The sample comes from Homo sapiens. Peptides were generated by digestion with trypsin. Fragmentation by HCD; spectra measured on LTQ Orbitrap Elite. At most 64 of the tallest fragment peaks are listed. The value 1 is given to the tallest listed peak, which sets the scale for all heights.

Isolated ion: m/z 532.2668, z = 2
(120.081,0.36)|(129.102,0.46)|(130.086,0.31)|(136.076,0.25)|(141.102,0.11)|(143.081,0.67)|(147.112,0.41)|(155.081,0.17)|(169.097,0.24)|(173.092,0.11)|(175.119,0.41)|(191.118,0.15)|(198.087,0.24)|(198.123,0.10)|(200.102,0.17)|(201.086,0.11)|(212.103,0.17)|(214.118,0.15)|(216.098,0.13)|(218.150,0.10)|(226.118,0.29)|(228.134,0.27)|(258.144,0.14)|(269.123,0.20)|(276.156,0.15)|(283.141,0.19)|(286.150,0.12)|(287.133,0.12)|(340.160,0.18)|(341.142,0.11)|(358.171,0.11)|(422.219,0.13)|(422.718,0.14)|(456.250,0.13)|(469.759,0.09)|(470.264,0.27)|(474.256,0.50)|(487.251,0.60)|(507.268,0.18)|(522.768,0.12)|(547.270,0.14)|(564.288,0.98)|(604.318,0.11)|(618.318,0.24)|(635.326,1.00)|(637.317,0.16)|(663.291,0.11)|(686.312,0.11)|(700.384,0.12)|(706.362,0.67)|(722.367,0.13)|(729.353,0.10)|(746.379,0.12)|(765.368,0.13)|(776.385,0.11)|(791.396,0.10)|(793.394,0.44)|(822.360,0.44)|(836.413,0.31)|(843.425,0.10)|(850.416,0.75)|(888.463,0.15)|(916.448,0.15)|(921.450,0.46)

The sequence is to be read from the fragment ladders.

The precursor ion (m/z 532.2668, charge 2+) has a neutral mass of 1062.519 Da.

Reading from the C-terminal end, the y series starts at water plus a proton (19.018):
y1 175.119: +156.101 = R
y? 507.268: +332.149 = residues left unassigned
y? 564.288: +57.020 = G
y? 635.326: +71.038 = A
y? 706.362: +71.036 = A
y? 793.394: +87.032 = S
y? 850.416: +57.022 = G
y? 921.450: +71.034 = A
From the final y ion to the full peptide (MH+): 142.08 = a gap consistent with A + A

Take a proton (1.007) as the start and read the b series from the N-terminus:
b2 143.081: +142.074 = a gap consistent with A + A
b3 214.118: +71.037 = A
b5 358.171: +144.053 = a gap, perhaps G + S

From these steps alone: {142.074}AGSAAG{332.149}R.

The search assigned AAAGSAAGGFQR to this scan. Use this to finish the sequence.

142.074: AA, 142.074 by calculation
332.149: GFQ, 332.148 by calculation
Its calculated mass is 1062.521 Da, and the precursor gives 1062.519.

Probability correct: 0.99
Ions assigned: 120.081 is immonium F; 143.081 is b(2); 175.119 is y(1); 198.087 is int AGS-H2O; 200.102 is int AAG; 214.118 is b(3); 216.098 is int AGS; 286.150 is y(2)-NH3; 287.133 is int AAGS; 340.160 is b(5)-H2O; 358.171 is b(5); 507.268 is y(4); 564.288 is y(5); 635.326 is y(6); 706.362 is y(7); 793.394 is y(8); 850.416 is y(9); 921.450 is y(10)